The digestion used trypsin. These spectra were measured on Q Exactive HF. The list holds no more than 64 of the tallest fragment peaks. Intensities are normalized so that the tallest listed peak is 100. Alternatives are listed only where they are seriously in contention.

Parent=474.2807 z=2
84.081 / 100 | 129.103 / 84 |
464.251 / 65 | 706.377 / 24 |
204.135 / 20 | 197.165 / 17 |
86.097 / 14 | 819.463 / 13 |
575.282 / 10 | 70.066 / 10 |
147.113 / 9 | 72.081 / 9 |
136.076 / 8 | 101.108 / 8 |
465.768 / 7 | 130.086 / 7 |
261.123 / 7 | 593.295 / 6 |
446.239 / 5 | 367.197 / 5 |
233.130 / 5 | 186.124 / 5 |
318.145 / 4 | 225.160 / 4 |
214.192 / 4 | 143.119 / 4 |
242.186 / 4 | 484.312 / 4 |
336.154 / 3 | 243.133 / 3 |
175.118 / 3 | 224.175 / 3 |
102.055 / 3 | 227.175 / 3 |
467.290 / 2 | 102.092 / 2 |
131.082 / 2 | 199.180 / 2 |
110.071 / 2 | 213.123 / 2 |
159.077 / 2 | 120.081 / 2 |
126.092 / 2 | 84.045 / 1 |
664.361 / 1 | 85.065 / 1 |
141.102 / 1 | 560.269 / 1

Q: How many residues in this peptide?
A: 8 residues in total.

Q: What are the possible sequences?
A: KILEPYGK
Certainty: 0.99

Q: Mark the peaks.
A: 70.066: P immonium, 84.045: E-18 immonium, 84.081: K-17 immonium, 86.097: L/I immonium, 101.108: a1, 102.055: E immonium, 129.103: y1-18, 130.086: y1-17, 136.076: Y immonium, 147.113: y1, 186.124: y2-18, 199.180: IL-28 internal, 204.135: y2, 214.192: a2, 224.175: b2-18, 225.160: b2-17, 227.175: IL internal, 233.130: PY-28 internal, 242.186: b2, 243.133: LE internal, 261.123: PY internal, 318.145: PYG internal, 367.197: y3, 446.239: y4-18, 464.251: y4, 465.768: prec-17^2+, 467.290: b4-17, 484.312: b4, 575.282: y5-18, 593.295: y5, 706.377: y6, 819.463: y7

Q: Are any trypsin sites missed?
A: 1 missed: after K1.

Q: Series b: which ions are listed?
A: b2 and b4.

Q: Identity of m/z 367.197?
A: The ion y3 gives the peak at m/z 367.197; it corresponds to the last 3 residues (YGK), charge 1+.

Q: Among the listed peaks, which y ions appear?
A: y1, y2, y3, y4, y5, y6 and y7.